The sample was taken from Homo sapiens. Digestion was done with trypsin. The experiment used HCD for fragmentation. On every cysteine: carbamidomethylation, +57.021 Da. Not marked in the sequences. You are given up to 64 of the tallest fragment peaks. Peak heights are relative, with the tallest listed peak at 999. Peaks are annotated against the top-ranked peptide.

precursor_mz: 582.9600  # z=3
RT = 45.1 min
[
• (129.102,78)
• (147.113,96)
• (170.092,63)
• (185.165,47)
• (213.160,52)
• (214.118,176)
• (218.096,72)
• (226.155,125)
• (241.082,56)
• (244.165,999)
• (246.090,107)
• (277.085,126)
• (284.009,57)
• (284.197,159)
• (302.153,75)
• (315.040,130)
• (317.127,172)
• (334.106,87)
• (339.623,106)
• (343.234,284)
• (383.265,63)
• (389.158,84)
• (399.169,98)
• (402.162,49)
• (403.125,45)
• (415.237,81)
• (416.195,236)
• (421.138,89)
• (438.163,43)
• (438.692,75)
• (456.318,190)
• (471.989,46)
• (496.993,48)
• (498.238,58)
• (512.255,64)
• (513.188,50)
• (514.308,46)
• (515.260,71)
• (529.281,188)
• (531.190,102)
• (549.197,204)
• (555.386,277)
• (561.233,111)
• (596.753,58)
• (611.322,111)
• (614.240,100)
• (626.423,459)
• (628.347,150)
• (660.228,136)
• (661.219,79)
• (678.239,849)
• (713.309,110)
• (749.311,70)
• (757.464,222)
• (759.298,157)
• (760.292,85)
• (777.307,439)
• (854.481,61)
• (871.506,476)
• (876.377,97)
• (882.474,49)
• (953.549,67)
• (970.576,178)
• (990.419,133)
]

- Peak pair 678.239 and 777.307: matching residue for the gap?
  Here the gap is 99.068, a match for valine (V) with its residue mass of 99.068.

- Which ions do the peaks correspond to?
  m/z 129.102: y1-18
m/z 147.113: y1
m/z 185.165: int. VI-28
m/z 213.160: int. VI
m/z 214.118: int. VN
m/z 218.096: int. NM-28
m/z 226.155: y2-18
m/z 244.165: y2
m/z 246.090: int. NM
m/z 277.085: b2
m/z 284.197: int. AVI
m/z 302.153: int. MAV
m/z 317.127: int. NMA
m/z 334.106: b3
m/z 343.234: y3
m/z 383.265: int. AVIV
m/z 402.162: int. EGSQ
m/z 403.125: b4-18
m/z 415.237: int. MAVI
m/z 416.195: int. VNMA
m/z 421.138: b4
m/z 456.318: y4
m/z 531.190: b5-18
m/z 549.197: b5
m/z 555.386: y5
m/z 614.240: b6-64
m/z 626.423: y6
m/z 660.228: b6-18
m/z 661.219: b6-17
m/z 678.239: b6
m/z 713.309: b7-64
m/z 749.311: a7
m/z 757.464: y7
m/z 759.298: b7-18
m/z 777.307: b7
m/z 854.481: y8-17
m/z 871.506: y8
m/z 876.377: b8
m/z 953.549: y9-17
m/z 970.576: y9
m/z 990.419: b9

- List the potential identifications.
  M[Oxidation]EGSQEVVNMAVIVPK
ID confidence: good, 90%

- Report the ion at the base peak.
  The annotation at m/z 244.165 is y2, which stands for the last 2 residues (PK), charge 1+.

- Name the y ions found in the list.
  y1, y2, y3, y4, y5, y6, y7, y8 and y9.

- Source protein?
  WD repeat and FYVE domain-containing protein 2 (WDFY2, Q96P53), residues 20 to 35.

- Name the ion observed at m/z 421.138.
  Assignment for m/z 421.138: b4, i.e. the first 4 residues (MEGS), charge 1+.